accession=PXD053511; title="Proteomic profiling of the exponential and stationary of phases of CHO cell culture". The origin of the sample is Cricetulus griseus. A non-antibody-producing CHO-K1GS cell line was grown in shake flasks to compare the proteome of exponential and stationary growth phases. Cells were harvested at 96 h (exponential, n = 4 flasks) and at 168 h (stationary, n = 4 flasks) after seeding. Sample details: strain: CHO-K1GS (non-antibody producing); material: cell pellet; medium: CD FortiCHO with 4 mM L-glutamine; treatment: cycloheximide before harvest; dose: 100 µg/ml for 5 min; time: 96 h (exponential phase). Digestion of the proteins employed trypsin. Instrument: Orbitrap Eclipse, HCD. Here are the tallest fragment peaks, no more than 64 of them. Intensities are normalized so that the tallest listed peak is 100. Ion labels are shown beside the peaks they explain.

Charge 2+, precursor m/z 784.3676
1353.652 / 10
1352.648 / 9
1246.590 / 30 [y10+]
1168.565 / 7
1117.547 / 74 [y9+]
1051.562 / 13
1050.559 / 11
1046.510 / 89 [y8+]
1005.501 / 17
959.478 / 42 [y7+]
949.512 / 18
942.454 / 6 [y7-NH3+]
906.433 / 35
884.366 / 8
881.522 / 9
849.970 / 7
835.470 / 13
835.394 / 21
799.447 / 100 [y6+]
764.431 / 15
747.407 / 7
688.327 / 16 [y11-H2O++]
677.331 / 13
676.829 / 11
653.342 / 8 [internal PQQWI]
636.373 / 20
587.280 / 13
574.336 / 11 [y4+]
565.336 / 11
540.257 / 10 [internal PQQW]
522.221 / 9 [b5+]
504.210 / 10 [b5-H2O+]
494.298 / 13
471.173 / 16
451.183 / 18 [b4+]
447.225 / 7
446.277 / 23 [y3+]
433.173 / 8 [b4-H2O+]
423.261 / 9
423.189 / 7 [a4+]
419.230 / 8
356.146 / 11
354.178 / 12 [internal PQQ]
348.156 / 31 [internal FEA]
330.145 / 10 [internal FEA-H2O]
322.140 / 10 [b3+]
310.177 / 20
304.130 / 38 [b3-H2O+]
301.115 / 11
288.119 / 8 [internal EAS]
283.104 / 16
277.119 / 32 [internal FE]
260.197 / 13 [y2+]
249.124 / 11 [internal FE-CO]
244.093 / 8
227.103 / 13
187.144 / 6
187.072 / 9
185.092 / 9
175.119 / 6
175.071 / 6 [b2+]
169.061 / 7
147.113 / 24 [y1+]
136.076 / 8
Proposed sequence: SSFEASC(+57.02)PQQWIK, 0.99
PTMs: carbamidomethylation on C7 | Chemical formula: C69H102N18O22S | Calculated mass: 1566.7137 Da | Precursor mass error: +4.4 ppm | Explained intensity: 60% | Backbone bonds with an ion: 10 of 12 | Protein match: Cytochrome c oxidase assembly factor 6 homolog (LOC100761903, G3GWZ0) | Precursor neutral mass: 1566.721 Da | Residues whose order the peaks leave open: P8-Q9
Apparently also in the isolation window: ITPSYVAFTPEGER (2+, m/z 783.90): y1+ 175.12, y5+ 587.28, y7+ 835.39, y8+ 906.43, y9+ 1005.50, y10+ 1168.57, y12+ 1352.65